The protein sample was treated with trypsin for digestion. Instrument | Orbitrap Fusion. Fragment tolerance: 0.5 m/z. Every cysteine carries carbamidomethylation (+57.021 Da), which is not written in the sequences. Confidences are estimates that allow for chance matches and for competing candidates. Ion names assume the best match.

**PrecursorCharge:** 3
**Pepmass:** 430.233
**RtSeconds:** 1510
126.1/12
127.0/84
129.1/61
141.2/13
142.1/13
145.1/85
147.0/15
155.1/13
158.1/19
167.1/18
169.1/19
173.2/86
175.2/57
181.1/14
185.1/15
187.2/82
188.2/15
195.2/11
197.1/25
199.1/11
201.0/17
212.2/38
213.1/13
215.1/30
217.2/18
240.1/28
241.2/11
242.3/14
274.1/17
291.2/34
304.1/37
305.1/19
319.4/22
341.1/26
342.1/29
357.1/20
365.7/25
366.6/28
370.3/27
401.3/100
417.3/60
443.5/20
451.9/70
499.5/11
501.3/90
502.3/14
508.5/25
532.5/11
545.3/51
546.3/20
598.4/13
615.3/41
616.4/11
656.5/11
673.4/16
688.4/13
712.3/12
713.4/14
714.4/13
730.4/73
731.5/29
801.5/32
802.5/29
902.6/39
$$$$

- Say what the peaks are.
  y1 (175.2), y2 (304.1), y3 (417.3), y4 (545.3), y5 (673.4), y6 (730.4), y6²⁺ (365.7), y7 (801.5), y7²⁺ (401.3), y8 (902.6), y8²⁺ (451.9), y9²⁺ (508.5), b2 (173.2), b3 (274.1), y1-NH3 (158.1), y6-NH3 (713.4), b2-H2O (155.1), a2 (145.1), y4 isotope (546.3), y6 isotope (731.5)

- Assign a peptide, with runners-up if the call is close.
  GDTLTAGQKLER
Confidence: 0.99
Other candidates: n/a

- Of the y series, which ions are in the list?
  y1, y2, y3, y4, y5, y6, y7, y8 and y9.

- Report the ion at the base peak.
  m/z 401.3 corresponds to y7²⁺, i.e. the last 7 residues (AGQKLER), charge 2+.